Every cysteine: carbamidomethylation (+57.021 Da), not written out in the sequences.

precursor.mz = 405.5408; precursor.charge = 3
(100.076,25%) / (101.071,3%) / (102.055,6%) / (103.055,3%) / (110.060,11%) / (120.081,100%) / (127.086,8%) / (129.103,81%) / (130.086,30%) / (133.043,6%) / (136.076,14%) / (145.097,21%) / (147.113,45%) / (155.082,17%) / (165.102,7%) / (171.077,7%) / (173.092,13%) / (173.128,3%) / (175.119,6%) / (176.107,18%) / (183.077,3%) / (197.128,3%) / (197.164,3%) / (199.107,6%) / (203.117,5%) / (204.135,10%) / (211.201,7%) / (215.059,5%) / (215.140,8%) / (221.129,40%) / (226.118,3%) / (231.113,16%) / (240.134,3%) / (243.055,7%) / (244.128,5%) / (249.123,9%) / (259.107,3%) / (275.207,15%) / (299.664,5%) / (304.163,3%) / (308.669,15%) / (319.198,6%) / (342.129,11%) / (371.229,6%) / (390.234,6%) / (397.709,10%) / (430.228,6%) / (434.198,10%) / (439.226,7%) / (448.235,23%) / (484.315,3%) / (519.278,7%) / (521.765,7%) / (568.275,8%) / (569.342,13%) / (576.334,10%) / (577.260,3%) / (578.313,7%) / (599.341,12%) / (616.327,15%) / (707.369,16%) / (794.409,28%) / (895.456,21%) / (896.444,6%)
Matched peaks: y1 (147.11) | y3 (319.20) | y5 (576.33) | y6 (707.37) | y7 (794.41) | y7 2+ (397.71) | y8 (895.46) | y9 2+ (521.77) | b2 (173.09) | y1-H2O (129.10) | y1-NH3 (130.09) | y4-H2O (430.23) | y8-H2O 2+ (439.23) | b2-H2O (155.08) | a2 (145.10) | int. TF-CO (221.13) | int. TF-H2O (231.11) | int. TF (249.12) | E immonium (102.06) | F immonium (120.08)
Match: ATFTSMKETAK
Probability: 0.99
Modifications: none; Elemental formula: C52H87N13O18S; Matched intensity: 58%; Bonds covered: 7 of 10; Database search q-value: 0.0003; Source protein: V-type ATP synthase subunit C (atpC, Q184E5); Residues: 167-177; Species: Clostridioides difficile; Residues whose order the peaks leave open: A1-T2, K7-E8, T9-A10

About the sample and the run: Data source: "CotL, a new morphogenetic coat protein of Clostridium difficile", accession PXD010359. Species: Clostridioides difficile 630. Sample details: strain: 630; material: spores; extract: total spore proteins, urea 8 M. Digestion enzyme: trypsin. Measured on Q Exactive HF (HCD).